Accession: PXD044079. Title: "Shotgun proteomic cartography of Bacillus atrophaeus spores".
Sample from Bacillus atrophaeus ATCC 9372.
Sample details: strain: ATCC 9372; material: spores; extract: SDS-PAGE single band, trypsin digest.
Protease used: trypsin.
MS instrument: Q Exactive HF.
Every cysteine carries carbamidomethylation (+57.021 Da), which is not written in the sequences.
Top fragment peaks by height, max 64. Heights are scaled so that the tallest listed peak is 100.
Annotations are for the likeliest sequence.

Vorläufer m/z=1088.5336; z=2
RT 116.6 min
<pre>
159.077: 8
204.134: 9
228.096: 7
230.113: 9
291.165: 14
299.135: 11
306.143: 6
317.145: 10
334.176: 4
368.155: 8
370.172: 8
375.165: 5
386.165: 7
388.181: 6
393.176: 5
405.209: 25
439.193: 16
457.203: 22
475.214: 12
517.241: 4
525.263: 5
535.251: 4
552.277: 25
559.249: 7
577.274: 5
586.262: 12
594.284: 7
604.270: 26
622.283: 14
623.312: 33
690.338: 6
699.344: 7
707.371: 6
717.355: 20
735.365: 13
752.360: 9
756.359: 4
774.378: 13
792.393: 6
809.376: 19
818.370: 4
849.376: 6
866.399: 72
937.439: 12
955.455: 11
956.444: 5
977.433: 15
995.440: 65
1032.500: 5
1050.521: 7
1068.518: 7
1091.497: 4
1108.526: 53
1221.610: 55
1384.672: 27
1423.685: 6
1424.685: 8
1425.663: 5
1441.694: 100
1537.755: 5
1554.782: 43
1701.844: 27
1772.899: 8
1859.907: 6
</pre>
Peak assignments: 204.13 -> y2 +GK, 291.17 -> y3 +S, 405.21 -> y4 +N, 552.28 -> y5 +F, 623.31 -> y6 +A, 752.36 -> y7 +E, 809.38 -> y8 +G, 866.40 -> y9 +G, 995.44 -> y10 +E, 1108.53 -> y11 +I, 1221.61 -> y12 +L, 1384.67 -> y13 +Y, 1441.69 -> y14 +G, 1554.78 -> y15 +L, 1701.84 -> y16 +F, 1859.91 -> y18 +SA, 159.08 -> b2 +TG, 230.11 -> b3 +A, 317.15 -> b4 +S, 475.21 -> b6 +SA, 622.28 -> b7 +F, 735.37 -> b8 +L, 792.39 -> b9 +G, 955.46 -> b10 +Y, 388.18 -> y4-17, 535.25 -> y5-17, 849.38 -> y9-17, 977.43 -> y10-18, 1091.50 -> y11-17, 1423.69 -> y14-18, 1537.76 -> y15-17, 299.14 -> b4-18, 386.17 -> b5-18, 457.20 -> b6-18, 604.27 -> b7-18, 717.36 -> b8-18, 774.38 -> b9-18, 937.44 -> b10-18, 1050.52 -> b11-18, 594.28 -> a7, 707.37 -> a8, 306.14 -> internal-SAF, 334.18 -> internal-LGY, 393.18 -> internal-SSAF, 1424.69 -> y14-18 13C
First choice: TGASSAFLGYLIEGGEAFNSGK, 99%
PTMs: none; Molecular formula: C97H146N24O33; Monoisotopic mass: 2175.0484 Da; Bonds covered: 18 of 21; Protein: Dipeptide ABC transporter (Dipeptide-binding lipoprotein) (BATR1942_04165, A0ABM5LVM4); Residues: 135-156; Observed mass: 2175.053 Da